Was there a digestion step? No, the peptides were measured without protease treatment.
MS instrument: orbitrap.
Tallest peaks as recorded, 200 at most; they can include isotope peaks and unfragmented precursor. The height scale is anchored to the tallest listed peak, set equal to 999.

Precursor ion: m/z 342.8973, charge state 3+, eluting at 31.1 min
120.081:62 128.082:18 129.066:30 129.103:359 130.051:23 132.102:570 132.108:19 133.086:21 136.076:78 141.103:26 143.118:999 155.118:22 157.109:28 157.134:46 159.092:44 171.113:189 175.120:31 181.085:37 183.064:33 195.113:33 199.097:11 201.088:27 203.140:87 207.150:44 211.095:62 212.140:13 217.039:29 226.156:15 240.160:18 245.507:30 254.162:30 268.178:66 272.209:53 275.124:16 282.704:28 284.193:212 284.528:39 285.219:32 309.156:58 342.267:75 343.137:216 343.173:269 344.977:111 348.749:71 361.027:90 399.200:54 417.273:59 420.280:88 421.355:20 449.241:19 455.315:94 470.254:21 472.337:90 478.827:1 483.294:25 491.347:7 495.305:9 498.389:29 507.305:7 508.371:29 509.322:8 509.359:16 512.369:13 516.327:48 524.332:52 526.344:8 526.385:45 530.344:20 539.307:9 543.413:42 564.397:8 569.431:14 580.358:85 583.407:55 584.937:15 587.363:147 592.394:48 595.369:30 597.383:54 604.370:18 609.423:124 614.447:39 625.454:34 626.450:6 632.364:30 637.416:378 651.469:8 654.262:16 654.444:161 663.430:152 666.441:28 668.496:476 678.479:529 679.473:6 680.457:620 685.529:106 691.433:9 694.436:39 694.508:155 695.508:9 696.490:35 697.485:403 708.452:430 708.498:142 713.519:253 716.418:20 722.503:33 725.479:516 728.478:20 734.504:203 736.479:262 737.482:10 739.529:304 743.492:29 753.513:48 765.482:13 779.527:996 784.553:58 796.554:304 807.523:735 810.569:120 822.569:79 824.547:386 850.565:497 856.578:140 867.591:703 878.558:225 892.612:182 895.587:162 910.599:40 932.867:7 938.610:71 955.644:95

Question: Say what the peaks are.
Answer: y1 +L at 132.102, y2 +A at 203.140, y6 at 728.478, y7 +K at 856.578, y8 +V at 955.644, b2 +AV at 171.113, b4 +KR at 455.315, b5 +K at 583.407, b6 +I at 696.490, b6 2+ at 348.749, b7 +Q at 824.547, b8 +A at 895.587, y7-NH3 2+ at 420.280, y8-NH3 at 938.610, b3-H2O 2+ at 141.103, b6-H2O at 678.479, b7-NH3 at 807.523, b8-NH3 at 878.558, a2 at 143.118, a6 at 668.496, a7 at 796.554, a8 at 867.591, VKRK internal at 512.369, RKIQ internal at 526.344, KRKI internal at 526.385

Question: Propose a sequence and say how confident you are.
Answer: AVKRKIQAL
Estimated probability: 0.99